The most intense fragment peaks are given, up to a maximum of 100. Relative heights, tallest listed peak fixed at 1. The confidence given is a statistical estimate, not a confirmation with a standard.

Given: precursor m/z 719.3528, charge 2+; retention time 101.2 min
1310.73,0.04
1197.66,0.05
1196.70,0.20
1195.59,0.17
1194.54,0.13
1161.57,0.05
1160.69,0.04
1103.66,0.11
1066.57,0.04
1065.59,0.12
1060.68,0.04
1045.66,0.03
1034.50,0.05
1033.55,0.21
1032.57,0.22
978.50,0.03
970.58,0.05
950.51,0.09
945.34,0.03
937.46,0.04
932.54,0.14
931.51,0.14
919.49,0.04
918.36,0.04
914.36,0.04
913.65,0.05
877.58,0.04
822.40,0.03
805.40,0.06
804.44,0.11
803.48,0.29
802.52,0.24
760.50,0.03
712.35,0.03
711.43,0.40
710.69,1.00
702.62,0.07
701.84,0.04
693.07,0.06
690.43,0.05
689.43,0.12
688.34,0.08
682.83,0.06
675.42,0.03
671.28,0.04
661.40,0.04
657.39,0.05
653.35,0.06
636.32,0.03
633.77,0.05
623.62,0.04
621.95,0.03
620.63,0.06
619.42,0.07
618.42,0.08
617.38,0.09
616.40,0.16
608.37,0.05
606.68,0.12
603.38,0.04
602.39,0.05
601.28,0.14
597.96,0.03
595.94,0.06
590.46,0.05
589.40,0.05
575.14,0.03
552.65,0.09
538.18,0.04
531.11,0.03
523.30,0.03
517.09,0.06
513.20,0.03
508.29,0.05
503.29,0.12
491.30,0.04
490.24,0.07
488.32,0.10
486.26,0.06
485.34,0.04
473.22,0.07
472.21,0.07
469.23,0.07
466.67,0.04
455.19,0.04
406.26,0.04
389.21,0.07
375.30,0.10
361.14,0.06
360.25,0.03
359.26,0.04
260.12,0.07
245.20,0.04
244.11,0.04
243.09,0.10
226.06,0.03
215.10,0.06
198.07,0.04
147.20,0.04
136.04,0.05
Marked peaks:
y1+ +K: 147.20
y2+ +L: 260.12
y3+ +D: 375.30
y4+ +Q: 503.29
y5+ +L: 616.40
y6+ +W: 802.52
y7+ +E: 931.51
y8+ +T: 1032.57
y9+ +Y: 1195.59
b2+ +QN: 243.09
b3+ +Y: 406.26
b5+ +TE: 636.32
b6+ +W: 822.40
y4-H2O+: 485.34
y4-NH3+: 486.26
b2-NH3+: 226.06
b3-NH3+: 389.21
b4-NH3+: 490.24
b7-NH3+: 918.36
b9-NH3+: 1161.57
a2+: 215.10
prec-H2O++: 710.69
immonium Y: 136.04
y5+ M+1: 617.38
Proposed sequence: QNYTEWLQDLK
Chance of being right: 99%
Alternative assignments: none close
Formula: C65H96N16O21 | Theoretical neutral mass: 1436.6936 Da | Mass error: -1.8 ppm | Bonds covered: 9 of 10 | Protein's organism: Homo sapiens | Observed mass: 1436.691 Da | Peptide ends: one end was not made by the enzyme

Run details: Organism: Homo sapiens. Conditions of this sample: strain: HEK293 Flp-In T-REx; material: centrosome-nucleus complexes; extract: streptavidin pull-down (BioID). The protein sample was treated with trypsin for digestion. The instrument was Orbitrap Fusion, and the fragmentation method was CID. Fragments were measured at unit resolution, so match them within 0.5 m/z.